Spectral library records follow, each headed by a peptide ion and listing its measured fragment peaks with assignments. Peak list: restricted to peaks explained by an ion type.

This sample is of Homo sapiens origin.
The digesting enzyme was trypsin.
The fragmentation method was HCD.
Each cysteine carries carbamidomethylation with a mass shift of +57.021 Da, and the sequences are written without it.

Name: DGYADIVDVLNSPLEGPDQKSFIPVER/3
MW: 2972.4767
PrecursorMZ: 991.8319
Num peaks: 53
120.081 8 F immonium
136.076 100 Y immonium
175.119 16 y1
183.149 9 internal PL-CO
187.108 6 internal VD-CO
193.097 5 internal GY-CO
201.123 8 internal DI-CO
202.082 5 internal NS
211.144 7 internal PL
213.160 4 internal IV
215.102 9 internal VD
221.092 4 internal GY
228.133 4 internal LN
229.117 8 internal DI
235.108 4 internal YA
300.155 6 internal ADI
304.161 4 y2
308.124 5 a3
314.170 8 internal VDV
315.167 5 internal LNS
318.107 4 b3-H2O
328.186 8 internal DIV
336.118 33 b3
340.186 7 internal PLE
350.134 11 internal YAD
397.207 4 internal PLEG
407.155 14 b4
443.213 7 internal DIVD
483.257 6 y4-NH3
500.282 73 y4
504.170 11 b5-H2O
522.182 24 b5
607.270 6 a6
613.373 10 y5
617.253 5 b6-H2O
635.266 11 b6
686.859 9 y12++
760.443 7 y6
847.465 22 y7
847.946 4 y15-NH3++
856.453 22 y15++
899.964 10 y16++
956.986 5 y17++
957.492 6 y17++ isotope
975.568 7 y8
1013.534 7 y18++
1063.058 4 y19++
1103.620 15 y9
1170.107 4 y21++
1315.694 9 y11
1372.720 18 y12
1501.763 5 y13
1711.907 7 y15
Certainty: 99%

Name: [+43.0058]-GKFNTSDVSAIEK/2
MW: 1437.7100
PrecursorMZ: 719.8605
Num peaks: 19
102.056 11 E immonium
120.081 10 F immonium
129.103 100 y1-H2O
130.086 13 y1-NH3
147.113 22 y1
212.103 8 b2-NH3
229.131 10 b2
258.144 18 y2-H2O
276.155 15 y2
376.198 11 b3
389.244 6 y3
460.276 7 y4
547.306 9 y5
646.374 8 y6
761.401 5 y7
848.439 10 y8
949.484 6 y9
1063.532 11 y10
1210.599 6 y11
Certainty: 99%

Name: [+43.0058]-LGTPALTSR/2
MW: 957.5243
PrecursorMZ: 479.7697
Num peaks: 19
129.102 49 a1
157.097 32 b1
175.119 10 y1
214.119 26 b2
262.151 4 y2
282.182 5 internal PAL
287.172 4 a3
315.167 4 b3
322.690 20 y6++
363.198 10 y3
364.207 11 y7-H2O++
392.720 18 y8-H2O++
459.257 2 y4-NH3
476.283 18 y4
547.320 23 y5
626.361 4 y6-H2O
627.349 6 y6-NH3
644.373 100 y6
802.442 23 y8
Certainty: 99%

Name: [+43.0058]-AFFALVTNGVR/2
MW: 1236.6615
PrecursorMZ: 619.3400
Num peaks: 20
120.081 100 F immonium
158.092 4 y1-NH3
173.128 12 internal VT-CO
175.119 23 y1
185.164 3 internal LV-CO
191.117 4 internal FA-CO
201.123 8 internal VT
213.159 4 internal LV
219.113 5 internal FA
262.118 43 b2
331.209 3 y3
381.194 3 a3
409.185 31 b3
445.251 11 y4
480.223 23 b4
546.298 30 y5
645.366 44 y6
758.453 44 y7
829.491 46 y8
976.559 18 y9
Certainty: 90%